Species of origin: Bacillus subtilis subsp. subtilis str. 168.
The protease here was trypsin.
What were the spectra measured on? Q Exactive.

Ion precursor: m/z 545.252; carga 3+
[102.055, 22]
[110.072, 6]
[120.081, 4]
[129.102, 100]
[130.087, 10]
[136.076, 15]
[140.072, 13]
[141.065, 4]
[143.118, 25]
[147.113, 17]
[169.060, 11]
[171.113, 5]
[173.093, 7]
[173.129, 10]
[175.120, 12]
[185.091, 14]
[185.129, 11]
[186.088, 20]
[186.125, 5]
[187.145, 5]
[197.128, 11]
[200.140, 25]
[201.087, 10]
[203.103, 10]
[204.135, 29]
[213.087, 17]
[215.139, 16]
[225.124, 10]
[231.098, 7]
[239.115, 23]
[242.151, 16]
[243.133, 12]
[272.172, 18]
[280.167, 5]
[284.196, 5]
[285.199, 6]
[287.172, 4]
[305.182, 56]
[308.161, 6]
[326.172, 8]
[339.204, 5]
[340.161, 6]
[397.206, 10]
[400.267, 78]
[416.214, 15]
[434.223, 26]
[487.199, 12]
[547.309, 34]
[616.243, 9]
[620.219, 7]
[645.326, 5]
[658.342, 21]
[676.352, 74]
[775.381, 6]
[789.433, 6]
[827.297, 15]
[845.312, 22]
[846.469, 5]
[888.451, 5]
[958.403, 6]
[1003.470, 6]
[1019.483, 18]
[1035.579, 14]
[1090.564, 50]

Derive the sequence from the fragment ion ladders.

With m/z 545.252 and charge 3+, the precursor has a neutral mass of 1632.734 Da.

Series: y; read from: C-terminus; start: water plus a proton (19.018):
y1 147.113: +128.095 = K
y2 204.135: +57.022 = G
y3 305.182: +101.047 = T
y4 434.223: +129.041 = E
y5 547.309: +113.086 = L/I
y6 676.352: +129.043 = E
y7 789.433: +113.081 = L/I
y8 846.469: +57.036 = G
Last y -> MH+ (whole peptide): 787.27 = a gap of unknown composition

b series, read from the N-terminus, beginning at a proton (1.007):
b2 239.115: +238.108 = a gap (could be H + T, in either order)
b3 340.161: +101.046 = T
b4 487.199: +147.038 = M(+15.99)
b5 616.243: +129.044 = E
b(n) 845.312: +229.069 = a gap (could be D + N, in either order)
b(n) 958.403: +113.091 = L/I

Joining the ladders at b 616.243 and y 846.469: 172.04 = a gap (could be D + G, in either order)

So far the sequence reads [238.108 Da]TM(ox)E[172.04 Da]GLELETGK, with masses in place of the unread parts. I and L are not distinguished.

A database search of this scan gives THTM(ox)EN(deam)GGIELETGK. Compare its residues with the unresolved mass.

238.108 = TH (calculated 238.107)
172.04 = N(deam)G (calculated 172.048)
Total: 1632.730 Da calculated, 1632.734 Da from the precursor.

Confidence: very likely, 95%
Fragment assignments: 102.055 (imm. E); 110.072 (imm. H); 129.102 (y1-H2O); 130.087 (y1-NH3); 147.113 (y1); 186.125 (y2-H2O); 204.135 (y2); 239.115 (b2); 287.172 (y3-H2O); 305.182 (y3); 340.161 (b3); 416.214 (y4-H2O); 434.223 (y4); 487.199 (b4); 547.309 (y5); 616.243 (b5); 658.342 (y6-H2O); 676.352 (y6); 789.433 (y7); 827.297 (b8-H2O); 845.312 (b8); 846.469 (y8); 958.403 (b9)